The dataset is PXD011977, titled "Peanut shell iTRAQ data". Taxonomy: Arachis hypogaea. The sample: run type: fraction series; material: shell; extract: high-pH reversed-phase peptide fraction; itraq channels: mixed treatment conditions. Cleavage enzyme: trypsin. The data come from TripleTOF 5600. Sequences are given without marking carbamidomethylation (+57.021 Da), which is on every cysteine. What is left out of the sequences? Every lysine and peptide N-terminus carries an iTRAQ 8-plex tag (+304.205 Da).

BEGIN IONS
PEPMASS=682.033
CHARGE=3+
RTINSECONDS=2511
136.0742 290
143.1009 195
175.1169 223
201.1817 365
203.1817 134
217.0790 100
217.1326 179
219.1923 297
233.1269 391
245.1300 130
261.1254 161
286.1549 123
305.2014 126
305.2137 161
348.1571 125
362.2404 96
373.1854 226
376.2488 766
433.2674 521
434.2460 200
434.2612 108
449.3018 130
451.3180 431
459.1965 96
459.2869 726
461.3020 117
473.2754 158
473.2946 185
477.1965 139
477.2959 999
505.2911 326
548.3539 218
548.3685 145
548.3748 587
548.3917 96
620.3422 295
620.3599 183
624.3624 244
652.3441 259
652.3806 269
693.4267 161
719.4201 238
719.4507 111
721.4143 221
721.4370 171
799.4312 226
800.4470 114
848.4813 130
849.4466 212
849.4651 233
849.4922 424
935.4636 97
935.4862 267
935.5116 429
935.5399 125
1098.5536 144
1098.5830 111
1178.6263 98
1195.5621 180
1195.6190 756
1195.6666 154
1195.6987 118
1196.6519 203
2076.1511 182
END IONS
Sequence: ATPFQPYSEVFGLQR 0.99
Share of listed intensity explained: 40%; Bonds covered: 10 of 14; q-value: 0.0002; Source protein: Chlorophyll a-b binding protein, chloroplastic (Ahy_A02g006766, A0A445EAT1); Residues: 119-133; Protein's organism: Arachis hypogaea; Neutral mass: 2043.077 Da; Stretches of unproven order: P3-F4, S8-E9, G12-Q14
Identified fragments: 136.0742 = Y immonium | 175.1169 = y1 | 286.1549 = y2-NH3 | 305.2137 = cleaved tag | 348.1571 = int PYS | 373.1854 = int PFQ | 376.2488 = b1 | 449.3018 = a2 | 459.2869 = b2-H2O | 473.2754 = y4 | 477.1965 = int PYSE | 477.2959 = b2 | 620.3599 = y5 | 719.4201 = y6 | 721.4143 = b4 | 849.4651 = b5 | 935.4862 = y8 | 1098.5536 = y9 | 1178.6263 = b8-H2O | 1195.6190 = y10